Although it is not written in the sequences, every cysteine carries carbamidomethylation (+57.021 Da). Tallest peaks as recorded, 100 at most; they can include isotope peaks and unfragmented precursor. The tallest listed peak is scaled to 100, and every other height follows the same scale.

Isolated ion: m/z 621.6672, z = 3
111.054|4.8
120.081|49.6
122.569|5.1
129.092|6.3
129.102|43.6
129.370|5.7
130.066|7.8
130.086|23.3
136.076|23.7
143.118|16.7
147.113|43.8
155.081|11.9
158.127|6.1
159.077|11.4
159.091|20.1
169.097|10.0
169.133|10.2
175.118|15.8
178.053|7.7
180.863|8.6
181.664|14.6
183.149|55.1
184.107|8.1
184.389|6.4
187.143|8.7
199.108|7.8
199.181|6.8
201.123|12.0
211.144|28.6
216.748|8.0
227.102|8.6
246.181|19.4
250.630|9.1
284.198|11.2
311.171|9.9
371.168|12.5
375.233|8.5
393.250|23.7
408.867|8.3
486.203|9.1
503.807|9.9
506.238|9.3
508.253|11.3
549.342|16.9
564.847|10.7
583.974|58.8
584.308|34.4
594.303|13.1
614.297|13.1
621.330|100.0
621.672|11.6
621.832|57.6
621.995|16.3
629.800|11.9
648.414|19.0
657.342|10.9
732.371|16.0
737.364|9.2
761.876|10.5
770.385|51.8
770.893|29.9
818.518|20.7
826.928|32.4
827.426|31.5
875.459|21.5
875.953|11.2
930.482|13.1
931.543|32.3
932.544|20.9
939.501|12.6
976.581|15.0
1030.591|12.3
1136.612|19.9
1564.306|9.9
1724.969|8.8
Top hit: LPICDKCGTGIVGVFVK - 99%
Chemical formula: C83H139N21O23S2
Precursor error: +0.2 ppm
Cleavages seen: 11 of 16
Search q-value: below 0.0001
From protein: PDZ and LIM domain protein 1 (Pdlim1, O70400)
Location: 255-271
Protein's organism: Mus musculus
Order taken from the database: C4-K6, G8-T9, G10-I11, G13-V14
Fragment ions:
ion	m/z
imm F	120.08
y1-H2O	129.10
y1-NH3	130.09
y1	147.11
int GT	159.08
a2	183.15
b2	211.14
y2	246.18
y3	393.25
int PICD	486.20
y5	549.34
y16³⁺	583.97
y16³⁺ M+1	584.31
int PICDK	614.30
y6	648.41
y14-NH3²⁺	761.88
y14²⁺	770.39
y14²⁺ M+1	770.89
y8	818.52
y15²⁺	826.93
y15²⁺ M+1	827.43
y16²⁺	875.46
y16²⁺ M+1	875.95
y10	976.58
y11	1136.61

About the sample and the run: Origin (species): Mus musculus. Conditions of this sample: material: keratinocytes; genotype: Cre-inducible TurboID-MAP3K1 transgenic. The peptides come from proteins digested with trypsin. Spectra were acquired by HCD fragmentation; the instrument was Orbitrap Eclipse.